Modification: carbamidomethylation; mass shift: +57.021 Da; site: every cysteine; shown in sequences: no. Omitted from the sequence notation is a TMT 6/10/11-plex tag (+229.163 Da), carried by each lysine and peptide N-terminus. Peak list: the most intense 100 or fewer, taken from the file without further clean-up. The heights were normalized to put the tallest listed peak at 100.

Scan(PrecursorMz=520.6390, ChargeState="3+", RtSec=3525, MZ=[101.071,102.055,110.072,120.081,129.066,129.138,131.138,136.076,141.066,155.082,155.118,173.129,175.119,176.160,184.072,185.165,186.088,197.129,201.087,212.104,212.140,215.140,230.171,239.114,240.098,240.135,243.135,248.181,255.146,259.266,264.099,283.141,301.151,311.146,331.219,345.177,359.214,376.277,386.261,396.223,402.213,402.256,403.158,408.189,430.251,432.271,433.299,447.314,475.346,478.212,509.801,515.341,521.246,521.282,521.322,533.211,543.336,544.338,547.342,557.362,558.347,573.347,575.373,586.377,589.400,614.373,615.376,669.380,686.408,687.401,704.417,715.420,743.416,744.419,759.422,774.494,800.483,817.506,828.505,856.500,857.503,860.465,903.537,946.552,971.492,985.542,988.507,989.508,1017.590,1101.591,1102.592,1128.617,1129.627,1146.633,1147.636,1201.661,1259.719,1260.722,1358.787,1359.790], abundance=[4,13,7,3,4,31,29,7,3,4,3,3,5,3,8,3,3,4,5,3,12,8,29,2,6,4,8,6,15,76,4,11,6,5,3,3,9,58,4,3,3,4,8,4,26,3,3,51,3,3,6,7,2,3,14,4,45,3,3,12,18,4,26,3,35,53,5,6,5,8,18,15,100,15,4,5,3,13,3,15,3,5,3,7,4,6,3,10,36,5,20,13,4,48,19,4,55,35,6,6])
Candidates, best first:
- EAIAELEQAK, 99%
Chemical formula: C63[13C]8H120N14[15N]2O22; Theoretical neutral mass: 1558.8972 Da; Mass error: -1.3 ppm; Explained intensity: 54%; Bond coverage: 9 of 9; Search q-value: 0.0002; Observed mass: 1558.895 Da; Order not shown by the fragments: none
Ion assignments:
- immonium Q, 101.071
- immonium E, 102.055
- reporter, 129.138
- reporter, 131.138
- int AE, 201.087
- int EL-CO, 215.140
- tag ion, 230.171
- int EL, 243.135
- a1, 331.219
- b1, 359.214
- y1, 376.277
- a2, 402.256
- b2, 430.251
- y2, 447.314
- a3, 515.341
- b3, 543.336
- b3 M+1, 544.338
- y3-H2O, 557.362
- y3-NH3, 558.347
- y3, 575.373
- a4, 586.377
- b4, 614.373
- b4 M+1, 615.376
- y4-H2O, 686.408
- y4, 704.417
- a5, 715.420
- b5, 743.416
- b5 M+1, 744.419
- y5, 817.506
- a6, 828.505
- b6, 856.500
- b6 M+1, 857.503
- y6, 946.552
- b7, 985.542
- y7, 1017.590

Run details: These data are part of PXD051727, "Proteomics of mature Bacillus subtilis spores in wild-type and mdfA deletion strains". The sample was prepared from Bacillus subtilis PY79. Recorded for this sample: strain: PY79; material: mature spores; extract: high pH reversed-phase peptide fraction; fraction: 1. Protein digestion was performed with trypsin. Measurements were performed with Orbitrap Fusion as the instrument.